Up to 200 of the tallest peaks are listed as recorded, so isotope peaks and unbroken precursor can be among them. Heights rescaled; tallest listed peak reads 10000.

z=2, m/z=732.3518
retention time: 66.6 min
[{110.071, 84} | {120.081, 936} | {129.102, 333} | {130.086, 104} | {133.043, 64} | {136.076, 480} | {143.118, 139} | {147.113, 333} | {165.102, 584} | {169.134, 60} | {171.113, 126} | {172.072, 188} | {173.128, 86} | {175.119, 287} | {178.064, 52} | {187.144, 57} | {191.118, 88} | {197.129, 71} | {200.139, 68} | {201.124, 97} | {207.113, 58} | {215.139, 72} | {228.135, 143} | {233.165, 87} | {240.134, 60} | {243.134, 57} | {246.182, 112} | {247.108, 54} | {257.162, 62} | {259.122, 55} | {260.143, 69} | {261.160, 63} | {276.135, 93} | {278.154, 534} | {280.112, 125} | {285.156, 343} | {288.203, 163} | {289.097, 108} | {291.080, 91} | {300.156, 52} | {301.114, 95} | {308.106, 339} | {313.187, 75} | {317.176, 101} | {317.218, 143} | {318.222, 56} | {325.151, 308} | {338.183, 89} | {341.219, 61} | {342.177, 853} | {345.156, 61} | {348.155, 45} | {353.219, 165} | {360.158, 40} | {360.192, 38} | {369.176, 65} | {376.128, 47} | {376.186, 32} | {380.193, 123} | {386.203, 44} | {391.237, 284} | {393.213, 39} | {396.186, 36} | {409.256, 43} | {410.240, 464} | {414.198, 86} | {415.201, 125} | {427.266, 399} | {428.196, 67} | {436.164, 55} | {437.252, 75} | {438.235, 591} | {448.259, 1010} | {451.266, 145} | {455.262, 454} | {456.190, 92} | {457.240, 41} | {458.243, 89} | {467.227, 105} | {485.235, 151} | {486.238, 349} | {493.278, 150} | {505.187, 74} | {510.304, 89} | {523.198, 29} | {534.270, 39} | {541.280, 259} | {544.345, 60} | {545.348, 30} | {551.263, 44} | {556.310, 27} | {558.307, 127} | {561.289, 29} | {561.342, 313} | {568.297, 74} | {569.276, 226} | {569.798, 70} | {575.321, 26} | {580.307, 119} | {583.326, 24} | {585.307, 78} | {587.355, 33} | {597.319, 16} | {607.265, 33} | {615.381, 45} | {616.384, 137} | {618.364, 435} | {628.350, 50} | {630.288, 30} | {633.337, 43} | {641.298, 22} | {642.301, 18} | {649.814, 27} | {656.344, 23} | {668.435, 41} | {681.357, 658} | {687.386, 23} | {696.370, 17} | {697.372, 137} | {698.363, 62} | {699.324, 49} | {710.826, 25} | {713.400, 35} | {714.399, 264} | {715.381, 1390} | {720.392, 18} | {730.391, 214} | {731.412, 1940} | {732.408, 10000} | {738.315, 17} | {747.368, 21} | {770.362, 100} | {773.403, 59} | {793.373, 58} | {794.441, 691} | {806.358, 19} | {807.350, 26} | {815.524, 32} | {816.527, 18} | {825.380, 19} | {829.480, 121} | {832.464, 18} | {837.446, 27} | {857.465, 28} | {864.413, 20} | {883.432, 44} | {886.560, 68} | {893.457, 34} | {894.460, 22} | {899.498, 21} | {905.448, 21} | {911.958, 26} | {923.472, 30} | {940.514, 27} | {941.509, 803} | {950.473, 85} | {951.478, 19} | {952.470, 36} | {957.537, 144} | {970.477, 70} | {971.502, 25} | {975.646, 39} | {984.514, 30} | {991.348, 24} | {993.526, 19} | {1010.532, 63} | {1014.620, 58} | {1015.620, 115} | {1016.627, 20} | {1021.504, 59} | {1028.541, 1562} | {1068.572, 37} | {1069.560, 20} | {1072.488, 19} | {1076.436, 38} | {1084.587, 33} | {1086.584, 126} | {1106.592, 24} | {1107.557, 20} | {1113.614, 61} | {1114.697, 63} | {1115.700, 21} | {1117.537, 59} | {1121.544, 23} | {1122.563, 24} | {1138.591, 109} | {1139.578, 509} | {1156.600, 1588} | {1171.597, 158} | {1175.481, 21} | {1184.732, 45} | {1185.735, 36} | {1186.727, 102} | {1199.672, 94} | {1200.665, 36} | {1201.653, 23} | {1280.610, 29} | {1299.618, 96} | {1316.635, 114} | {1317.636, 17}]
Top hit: FC[+57.0215]QSFITELYR
How sure: 99%
PTMs: carbamidomethylation on C2
Chemical formula: C67H98N16O19S
Precursor error: -1.7 ppm
Explained intensity: 22%
Cleavages seen: 10 of 10
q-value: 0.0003
Fragment assignments: 120.081: F immonium, 133.043: C(cam) immonium, 136.076: Y immonium, 175.119: y_1, 280.112: a_2, 308.106: b_2, 338.183: y_2, 376.128: internal C[+57.0215]QS, 436.164: b_3, 451.266: y_3, 505.187: b_4-H2O, 523.198: b_4, 569.798: y_9-H2O++, 580.307: y_4, 649.814: y_10-H2O++, 681.357: y_5, 794.441: y_6, 941.509: y_7, 1010.532: y_8-H2O, 1028.541: y_8, 1138.591: y_9-H2O, 1139.578: y_9-NH3, 1156.600: y_9, 1316.635: y_10, 1317.636: y_10 iso1

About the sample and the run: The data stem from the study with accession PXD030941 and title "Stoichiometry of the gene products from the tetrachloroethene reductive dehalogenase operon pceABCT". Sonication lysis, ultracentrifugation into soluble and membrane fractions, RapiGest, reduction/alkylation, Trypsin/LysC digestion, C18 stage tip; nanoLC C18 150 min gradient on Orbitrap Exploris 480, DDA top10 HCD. Proteolysis was carried out with trypsin. Acquisition was done on Orbitrap Exploris 480.